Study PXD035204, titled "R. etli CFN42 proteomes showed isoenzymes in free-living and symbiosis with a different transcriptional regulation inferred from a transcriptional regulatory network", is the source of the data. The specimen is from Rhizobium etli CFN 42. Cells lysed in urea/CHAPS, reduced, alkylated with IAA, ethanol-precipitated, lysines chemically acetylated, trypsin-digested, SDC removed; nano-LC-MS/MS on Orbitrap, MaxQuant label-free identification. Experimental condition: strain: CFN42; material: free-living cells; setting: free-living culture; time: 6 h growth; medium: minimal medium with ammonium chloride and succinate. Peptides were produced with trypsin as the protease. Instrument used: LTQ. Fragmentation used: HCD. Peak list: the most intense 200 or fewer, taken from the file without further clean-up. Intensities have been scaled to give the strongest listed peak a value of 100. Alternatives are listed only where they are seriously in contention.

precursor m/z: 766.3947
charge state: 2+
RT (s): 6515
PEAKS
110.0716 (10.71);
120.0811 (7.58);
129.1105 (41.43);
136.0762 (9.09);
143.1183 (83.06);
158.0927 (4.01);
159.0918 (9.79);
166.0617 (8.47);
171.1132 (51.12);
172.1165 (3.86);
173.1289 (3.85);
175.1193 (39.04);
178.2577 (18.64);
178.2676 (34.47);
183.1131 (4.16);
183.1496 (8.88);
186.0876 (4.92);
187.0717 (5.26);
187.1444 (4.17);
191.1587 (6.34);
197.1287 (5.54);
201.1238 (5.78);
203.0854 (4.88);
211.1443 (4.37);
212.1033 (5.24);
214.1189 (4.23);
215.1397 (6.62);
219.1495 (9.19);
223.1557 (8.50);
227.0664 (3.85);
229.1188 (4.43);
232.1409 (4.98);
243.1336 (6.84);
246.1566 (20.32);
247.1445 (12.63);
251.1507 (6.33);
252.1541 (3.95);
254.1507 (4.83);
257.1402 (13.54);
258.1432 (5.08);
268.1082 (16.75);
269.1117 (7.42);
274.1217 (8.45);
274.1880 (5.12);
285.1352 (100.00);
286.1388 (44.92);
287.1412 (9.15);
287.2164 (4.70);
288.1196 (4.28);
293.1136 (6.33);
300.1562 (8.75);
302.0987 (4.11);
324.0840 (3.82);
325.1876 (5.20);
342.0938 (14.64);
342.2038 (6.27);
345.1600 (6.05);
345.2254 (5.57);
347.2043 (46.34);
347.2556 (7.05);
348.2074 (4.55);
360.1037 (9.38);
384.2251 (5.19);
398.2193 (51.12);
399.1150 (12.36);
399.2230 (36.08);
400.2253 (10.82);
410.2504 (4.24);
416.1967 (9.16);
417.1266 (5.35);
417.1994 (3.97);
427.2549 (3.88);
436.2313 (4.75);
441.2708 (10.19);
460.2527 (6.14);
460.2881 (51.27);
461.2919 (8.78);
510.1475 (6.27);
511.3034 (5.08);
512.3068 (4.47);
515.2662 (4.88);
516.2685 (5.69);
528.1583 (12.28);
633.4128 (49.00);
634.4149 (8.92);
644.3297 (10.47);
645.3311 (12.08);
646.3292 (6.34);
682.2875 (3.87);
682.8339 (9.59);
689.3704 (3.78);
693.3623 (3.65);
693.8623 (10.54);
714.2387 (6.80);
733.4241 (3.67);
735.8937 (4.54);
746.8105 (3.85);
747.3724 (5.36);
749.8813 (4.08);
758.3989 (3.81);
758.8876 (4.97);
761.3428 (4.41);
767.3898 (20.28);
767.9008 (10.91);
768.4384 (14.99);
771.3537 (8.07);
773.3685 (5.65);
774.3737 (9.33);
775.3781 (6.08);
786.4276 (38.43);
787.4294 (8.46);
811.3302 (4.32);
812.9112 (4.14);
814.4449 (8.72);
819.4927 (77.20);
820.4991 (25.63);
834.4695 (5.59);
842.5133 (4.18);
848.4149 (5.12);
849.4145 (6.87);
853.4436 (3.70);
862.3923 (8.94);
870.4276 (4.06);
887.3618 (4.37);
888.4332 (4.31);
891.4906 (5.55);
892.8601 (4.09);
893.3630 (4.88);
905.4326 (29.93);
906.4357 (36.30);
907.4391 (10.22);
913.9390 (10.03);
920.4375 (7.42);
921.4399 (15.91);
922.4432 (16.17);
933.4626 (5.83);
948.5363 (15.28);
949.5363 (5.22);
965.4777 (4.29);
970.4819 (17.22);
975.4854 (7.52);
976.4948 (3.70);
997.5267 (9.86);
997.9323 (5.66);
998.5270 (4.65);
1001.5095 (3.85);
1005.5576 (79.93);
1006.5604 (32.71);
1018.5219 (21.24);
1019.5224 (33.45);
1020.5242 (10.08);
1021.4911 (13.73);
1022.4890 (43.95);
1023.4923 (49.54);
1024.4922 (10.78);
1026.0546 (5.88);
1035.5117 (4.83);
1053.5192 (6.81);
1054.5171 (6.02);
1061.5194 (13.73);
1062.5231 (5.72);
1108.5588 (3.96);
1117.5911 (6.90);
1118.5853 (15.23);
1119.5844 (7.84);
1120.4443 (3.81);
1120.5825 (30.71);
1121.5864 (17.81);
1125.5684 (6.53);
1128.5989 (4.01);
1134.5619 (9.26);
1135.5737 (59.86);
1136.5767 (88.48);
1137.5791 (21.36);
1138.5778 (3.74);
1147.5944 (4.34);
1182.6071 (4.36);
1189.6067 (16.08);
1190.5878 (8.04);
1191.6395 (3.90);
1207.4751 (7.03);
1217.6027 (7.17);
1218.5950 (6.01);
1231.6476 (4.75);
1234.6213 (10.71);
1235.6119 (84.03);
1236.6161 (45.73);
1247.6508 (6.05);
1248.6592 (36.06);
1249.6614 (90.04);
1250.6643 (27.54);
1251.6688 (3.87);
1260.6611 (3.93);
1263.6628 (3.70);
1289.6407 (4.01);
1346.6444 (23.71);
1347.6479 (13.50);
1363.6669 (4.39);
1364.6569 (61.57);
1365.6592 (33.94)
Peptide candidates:
1) FHIITFEGAFHGR (90%)
Mods: none
Molecular formula: C73H102N20O17
Calculated monoisotopic mass: 1530.7732 Da
Precursor error: +1.1 ppm
Bonds covered: 9 of 12
Organism: Rhizobium etli
Precursor neutral mass: 1530.775 Da
Stretches of unproven order: F1-H2, G8-A9, F10-H11
Peaks accounted for: 110.07 Imm-H, 120.08 Imm-F, 158.09 y1-NH3, 175.12 y1, 232.14 y2, 257.14 a2, 258.14 a2 isotope, 285.14 b2, 286.14 b2 isotope, 287.14 b2 2nd isotope, 398.22 b3, 511.30 b4, 516.27 y4, 644.33 y6, 773.37 y7, 920.44 y8, 1021.49 y9, 1134.56 y10, 1247.65 y11
Another precursor seems to contribute: AMAAAVLGTTADDVAR (2+, m/z 766.89): 203.09 b2, 246.16 y2, 274.12 b3, 345.16 b4, 345.23 y3, 416.20 b5, 460.25 y4, 515.27 b6, 848.41 y8, 905.43 y9, 1018.52 y10, 1117.59 y11